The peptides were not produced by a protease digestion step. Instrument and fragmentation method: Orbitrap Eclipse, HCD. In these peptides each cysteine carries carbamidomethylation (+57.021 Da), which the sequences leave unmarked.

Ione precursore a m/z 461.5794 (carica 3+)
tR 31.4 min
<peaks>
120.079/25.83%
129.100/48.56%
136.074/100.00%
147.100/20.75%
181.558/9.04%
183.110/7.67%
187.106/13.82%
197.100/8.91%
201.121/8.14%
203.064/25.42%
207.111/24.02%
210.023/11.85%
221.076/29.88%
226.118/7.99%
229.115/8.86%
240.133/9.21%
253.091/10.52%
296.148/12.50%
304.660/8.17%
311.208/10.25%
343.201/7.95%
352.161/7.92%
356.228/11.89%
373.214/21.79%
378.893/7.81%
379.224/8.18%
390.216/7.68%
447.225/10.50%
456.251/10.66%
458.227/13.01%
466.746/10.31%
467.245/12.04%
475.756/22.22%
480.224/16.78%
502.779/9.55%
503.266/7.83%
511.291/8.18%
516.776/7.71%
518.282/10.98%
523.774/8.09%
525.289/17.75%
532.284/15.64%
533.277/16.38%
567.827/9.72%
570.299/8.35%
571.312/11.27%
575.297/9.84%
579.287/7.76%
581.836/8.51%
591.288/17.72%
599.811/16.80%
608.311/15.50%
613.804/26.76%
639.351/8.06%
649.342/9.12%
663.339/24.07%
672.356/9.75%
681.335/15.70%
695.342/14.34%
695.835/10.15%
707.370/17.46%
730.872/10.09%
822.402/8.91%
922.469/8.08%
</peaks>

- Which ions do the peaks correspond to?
  221.076 → y2
356.228 → b4
608.311 → b6
304.660 → b6 2+
707.370 → b7
475.756 → b9 2+
525.289 → b10 2+
581.836 → b11 2+
639.351 → b12 2+
203.064 → y2-H2O
240.133 → b3-NH3
120.079 → b3-H2O 2+
591.288 → b6-NH3
296.148 → b6-NH3 2+
466.746 → b9-H2O 2+
467.245 → b9-NH3 2+
516.776 → b10-NH3 2+
352.161 → int(VHD)

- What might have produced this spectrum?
  KGAVHDVKDVLDS
Probability: 0.99
Not ruled out: nothing close

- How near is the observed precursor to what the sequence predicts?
  Since the calculated m/z is 461.5807, the error works out to -2.7 ppm.

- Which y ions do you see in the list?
  y2.